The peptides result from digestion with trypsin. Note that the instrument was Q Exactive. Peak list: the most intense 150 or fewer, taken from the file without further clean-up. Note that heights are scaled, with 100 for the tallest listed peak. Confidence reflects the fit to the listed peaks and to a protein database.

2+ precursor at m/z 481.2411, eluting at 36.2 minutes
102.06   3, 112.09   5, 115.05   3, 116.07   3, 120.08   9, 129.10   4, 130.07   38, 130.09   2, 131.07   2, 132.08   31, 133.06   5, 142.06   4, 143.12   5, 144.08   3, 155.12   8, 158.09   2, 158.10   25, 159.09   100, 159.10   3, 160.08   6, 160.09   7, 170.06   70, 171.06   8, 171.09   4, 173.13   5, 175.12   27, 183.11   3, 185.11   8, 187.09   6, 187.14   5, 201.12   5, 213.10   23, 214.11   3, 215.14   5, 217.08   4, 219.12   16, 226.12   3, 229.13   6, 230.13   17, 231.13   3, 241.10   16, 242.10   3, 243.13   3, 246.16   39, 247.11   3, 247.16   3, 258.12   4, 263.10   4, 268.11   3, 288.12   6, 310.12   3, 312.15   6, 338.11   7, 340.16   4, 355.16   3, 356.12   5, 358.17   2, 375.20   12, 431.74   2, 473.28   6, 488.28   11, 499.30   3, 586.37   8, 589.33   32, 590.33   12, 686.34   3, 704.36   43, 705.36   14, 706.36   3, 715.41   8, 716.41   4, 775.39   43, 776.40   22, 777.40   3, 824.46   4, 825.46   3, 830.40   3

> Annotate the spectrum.
- imm(W), 159.09
- y6, 704.36
- y7, 775.39
- y2, 246.16
- y5, 589.33
- y1, 175.12
- y7 M+1, 776.40
- a2, 230.13
- y6 M+1, 705.36
- y5 M+1, 590.33
- y3, 375.20
- y4, 488.28
- imm(W) M+1, 160.09
- int(ADT), 288.12
- y2-NH3, 229.13
- int(TL-CO), 187.14
- imm(R-NH3), 112.09
- int(TL), 215.14
- int(DT), 217.08
- b2, 258.12
- y2 M+1, 247.16
- y6 M+2, 706.36
- y7 M+2, 777.40
- y6-H2O, 686.34
- a2 M+1, 231.13
- int(LE), 243.13
- imm(E), 102.06
- y1-NH3, 158.09
- y3-NH3, 358.17

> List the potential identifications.
WADTLEAR (prob. 99%)

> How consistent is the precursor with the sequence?
m/z calculated: 481.2405. Resulting error: +1.2 ppm.

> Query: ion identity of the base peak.
m/z 159.09 is labelled imm(W), which refers to the immonium ion of tryptophan.

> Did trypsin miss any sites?
Missed cleavages: none.

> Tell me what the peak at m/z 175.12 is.
The peak at m/z 175.12 belongs to y1, i.e. the last residue (R), charge 1+.